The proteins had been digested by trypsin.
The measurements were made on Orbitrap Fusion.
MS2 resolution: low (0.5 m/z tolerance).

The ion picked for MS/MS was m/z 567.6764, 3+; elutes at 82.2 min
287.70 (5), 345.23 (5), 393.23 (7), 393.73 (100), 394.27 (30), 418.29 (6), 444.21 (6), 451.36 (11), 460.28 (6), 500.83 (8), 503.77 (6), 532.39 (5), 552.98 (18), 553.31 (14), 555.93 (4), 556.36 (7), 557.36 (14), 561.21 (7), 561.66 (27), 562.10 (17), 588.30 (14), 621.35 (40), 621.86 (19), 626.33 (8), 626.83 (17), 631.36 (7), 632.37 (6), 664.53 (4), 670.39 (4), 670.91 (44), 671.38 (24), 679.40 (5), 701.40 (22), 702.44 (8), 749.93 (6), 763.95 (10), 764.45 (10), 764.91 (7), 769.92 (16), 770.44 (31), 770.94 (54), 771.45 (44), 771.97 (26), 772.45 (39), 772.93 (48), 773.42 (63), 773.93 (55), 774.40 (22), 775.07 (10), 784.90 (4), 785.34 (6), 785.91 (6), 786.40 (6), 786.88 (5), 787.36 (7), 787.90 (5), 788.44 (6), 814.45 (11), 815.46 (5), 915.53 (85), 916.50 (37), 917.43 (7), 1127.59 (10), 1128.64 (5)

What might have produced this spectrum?
[TMTpro]-IRPDTIIQVWR (0.99)

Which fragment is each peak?
287.70 -> b_2 2+ | 393.73 -> b_4 2+ | 418.29 -> b_1 | 444.21 -> b_5 2+ | 460.28 -> y_3 | 500.83 -> b_6 2+ | 556.36 -> b_2-H2O | 557.36 -> b_7 2+ or b_2-NH3 | 561.66 -> parent-H2O 3+ | 588.30 -> y_4 | 621.35 -> b_8 2+ | 670.91 -> b_9 2+ | 671.38 -> b_3 | 701.40 -> y_5 | 702.44 -> y_5 isotope | 763.95 -> b_10 2+ | 786.40 -> b_4 | 814.45 -> y_6 | 815.46 -> y_6 isotope | 915.53 -> y_7 | 916.50 -> y_7 isotope | 1127.59 -> y_9 | 1128.64 -> y_9 isotope

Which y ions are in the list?
y3, y4, y5, y6, y7 and y9.

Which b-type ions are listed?
b1, b2, b3, b4, b5, b6, b8, b9 and b10.